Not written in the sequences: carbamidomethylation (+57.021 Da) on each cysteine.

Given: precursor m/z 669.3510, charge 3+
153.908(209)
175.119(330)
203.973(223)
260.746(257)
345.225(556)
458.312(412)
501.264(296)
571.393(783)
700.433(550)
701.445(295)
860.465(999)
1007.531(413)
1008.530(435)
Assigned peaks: 175.12 -> y1 +R, 345.23 -> y3 +AV, 458.31 -> y4 +I, 571.39 -> y5 +L, 700.43 -> y6 +E, 860.47 -> y7 +C, 1007.53 -> y8 +F, 1008.53 -> y8 13C
Top hit: MAAQEILELFCELIAVR, probability 90%
Modifications: only the fixed ones | Elemental formula: C89H148N22O26S2 | Monoisotopic mass: 2005.0377 Da | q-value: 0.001 | Measured neutral mass: 2005.031 Da | Stretches of unproven order: M1-L9, A15-V16

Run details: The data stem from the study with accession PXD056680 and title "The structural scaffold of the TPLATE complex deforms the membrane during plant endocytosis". In terms of species, the sample is from Arabidopsis thaliana. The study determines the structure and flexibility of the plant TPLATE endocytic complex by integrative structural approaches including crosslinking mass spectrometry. Protease used: trypsin.